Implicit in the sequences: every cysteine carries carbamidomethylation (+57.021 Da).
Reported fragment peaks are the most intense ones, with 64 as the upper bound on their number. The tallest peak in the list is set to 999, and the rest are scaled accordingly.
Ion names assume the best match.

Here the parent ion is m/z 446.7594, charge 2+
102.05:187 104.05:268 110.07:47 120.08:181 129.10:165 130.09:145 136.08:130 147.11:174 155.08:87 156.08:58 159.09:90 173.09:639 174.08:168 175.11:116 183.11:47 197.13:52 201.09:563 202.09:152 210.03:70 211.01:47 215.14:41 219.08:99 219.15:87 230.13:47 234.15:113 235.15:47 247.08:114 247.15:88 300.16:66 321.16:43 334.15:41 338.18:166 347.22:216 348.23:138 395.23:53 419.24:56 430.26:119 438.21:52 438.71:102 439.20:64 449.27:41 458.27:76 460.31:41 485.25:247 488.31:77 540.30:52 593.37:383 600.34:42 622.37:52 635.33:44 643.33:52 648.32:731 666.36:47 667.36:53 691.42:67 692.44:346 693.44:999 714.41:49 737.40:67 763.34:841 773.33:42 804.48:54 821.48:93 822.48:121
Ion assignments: 147.11 = y1 +K | 234.15 = y2 +S | 347.22 = y3 +L | 593.37 = y5 +FV | 692.44 = y6 +V | 821.48 = y7 +E | 201.09 = b2 +AE | 300.16 = b3 +V | 129.10 = y1-H2O | 130.09 = y1-NH3 | 215.14 = y4-NH3 2+ | 173.09 = a2 | 102.05 = immonium E | 120.08 = immonium F
Suggested sequence: AEVFVLSK
How sure: very high
Chemical formula: C42H69N9O12
Calculated mass: 891.5066 Da
Bond coverage: 6 of 7
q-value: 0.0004
Protein match: Elongation factor Tu (tuf, Q6HPR0)
Residues: 308-315
Species: Bacillus thuringiensis
Residues whose order the peaks leave open: F4-V5

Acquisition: Source species: Bacillus thuringiensis. The digestion used trypsin. MS used: TripleTOF 6600.